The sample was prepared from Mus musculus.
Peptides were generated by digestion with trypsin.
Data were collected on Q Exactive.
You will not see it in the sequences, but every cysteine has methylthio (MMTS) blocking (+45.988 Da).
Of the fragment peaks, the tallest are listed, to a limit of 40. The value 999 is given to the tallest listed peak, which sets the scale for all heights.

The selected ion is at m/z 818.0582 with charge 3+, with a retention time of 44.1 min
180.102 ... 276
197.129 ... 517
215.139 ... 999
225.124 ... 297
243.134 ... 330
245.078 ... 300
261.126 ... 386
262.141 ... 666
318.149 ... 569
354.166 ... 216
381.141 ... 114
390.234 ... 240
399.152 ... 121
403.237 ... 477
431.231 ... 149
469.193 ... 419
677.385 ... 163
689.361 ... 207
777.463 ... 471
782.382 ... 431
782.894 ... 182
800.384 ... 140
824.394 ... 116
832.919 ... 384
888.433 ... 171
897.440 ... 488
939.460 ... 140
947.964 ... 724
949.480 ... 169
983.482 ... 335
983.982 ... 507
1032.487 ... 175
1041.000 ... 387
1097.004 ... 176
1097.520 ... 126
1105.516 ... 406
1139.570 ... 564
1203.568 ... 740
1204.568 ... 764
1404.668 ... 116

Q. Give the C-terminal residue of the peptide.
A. Lysine, written K.

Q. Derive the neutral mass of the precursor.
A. From (m/z − 1.00728) × 3 we get 2451.153 Da.

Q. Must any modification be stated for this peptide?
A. Yes, specifically deamidation on N21.

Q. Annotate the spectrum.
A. a2 (215.139) | b2-H2O (225.124) | b2 (243.134) | ED internal (245.078) | y2 (262.141) | b3-H2O (354.166) | y3 (390.234) | b4-H2O (469.193) | y6 (677.385) | y12++ (689.361) | y15++ (832.919) | y16-H2O++ (888.433) | y16++ (897.440) | y17++ (947.964) | y18++ (983.482) | y18++ isotope (983.982) | y19-NH3++ (1032.487) | y19++ (1041.000) | y20-NH3++ (1097.004) | y20++ (1105.516)

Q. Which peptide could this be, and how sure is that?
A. ELEDATETADAMNREVSSLKN[+0.9840]K [firm]

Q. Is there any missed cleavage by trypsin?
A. Yes: after R14 and K20 (2 in all).

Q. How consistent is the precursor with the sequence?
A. Calculated m/z 818.0551 implies an error of +3.8 ppm.

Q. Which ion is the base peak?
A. m/z 215.139 = a2; the first 2 residues (EL), charge 1+, minus CO.

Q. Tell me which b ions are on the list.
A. b2.